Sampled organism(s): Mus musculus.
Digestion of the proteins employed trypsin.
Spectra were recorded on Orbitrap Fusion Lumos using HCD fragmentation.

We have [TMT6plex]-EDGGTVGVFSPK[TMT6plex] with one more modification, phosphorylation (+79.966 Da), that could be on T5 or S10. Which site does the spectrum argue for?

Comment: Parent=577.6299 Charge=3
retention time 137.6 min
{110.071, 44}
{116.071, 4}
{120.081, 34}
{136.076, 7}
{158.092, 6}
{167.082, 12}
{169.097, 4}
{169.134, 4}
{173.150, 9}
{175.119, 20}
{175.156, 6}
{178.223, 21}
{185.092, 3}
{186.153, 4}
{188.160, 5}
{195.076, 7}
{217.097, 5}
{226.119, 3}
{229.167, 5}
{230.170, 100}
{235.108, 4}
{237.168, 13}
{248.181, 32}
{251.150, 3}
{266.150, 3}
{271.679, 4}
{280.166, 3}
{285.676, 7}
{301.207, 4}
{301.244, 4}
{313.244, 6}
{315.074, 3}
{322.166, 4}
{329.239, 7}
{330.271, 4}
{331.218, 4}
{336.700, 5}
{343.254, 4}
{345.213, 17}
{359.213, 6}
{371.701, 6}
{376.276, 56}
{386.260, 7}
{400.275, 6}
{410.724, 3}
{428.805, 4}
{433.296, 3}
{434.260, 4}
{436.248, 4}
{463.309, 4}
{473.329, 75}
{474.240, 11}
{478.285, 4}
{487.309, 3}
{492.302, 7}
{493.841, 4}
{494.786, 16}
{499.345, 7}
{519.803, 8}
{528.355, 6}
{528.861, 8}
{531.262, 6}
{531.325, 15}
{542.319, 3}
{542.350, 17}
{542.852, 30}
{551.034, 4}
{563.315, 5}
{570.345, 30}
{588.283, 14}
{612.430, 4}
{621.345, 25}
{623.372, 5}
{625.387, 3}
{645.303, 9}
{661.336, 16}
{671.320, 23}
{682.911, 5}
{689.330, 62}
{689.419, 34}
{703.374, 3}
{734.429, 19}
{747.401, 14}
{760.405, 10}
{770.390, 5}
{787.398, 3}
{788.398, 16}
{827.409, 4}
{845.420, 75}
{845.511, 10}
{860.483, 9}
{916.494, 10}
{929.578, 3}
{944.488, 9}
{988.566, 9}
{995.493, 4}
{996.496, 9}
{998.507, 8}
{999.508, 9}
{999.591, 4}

S10 carries the modification: [TMT6plex]-EDGGTVGVFS[Phospho]PK[TMT6plex]. What is seen for b5 at 689.330, b6 at 788.398 and b7 at 845.420 fits S10 and does not fit T5.

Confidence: 99%
Fragment assignments: {"376.276": "y1", "473.329": "y2", "237.168": "y2^2", "787.398": "y4", "359.213": "b1", "474.240": "b2", "531.262": "b3", "588.283": "b4", "689.330": "b5", "788.398": "b6", "845.420": "b7", "944.488": "b8", "542.350": "y3-H3PO4", "271.679": "y3-H3PO4^2", "689.419": "y4-H3PO4", "345.213": "y4-H3PO4^2", "845.511": "y6-H3PO4", "671.320": "b5-H2O", "770.390": "b6-H2O", "827.409": "b7-H2O", "331.218": "a1", "661.336": "a5", "760.405": "a6", "916.494": "a8", "315.074": "internal-FS[Phospho]", "120.081": "imm F", "230.170": "cleaved tag"}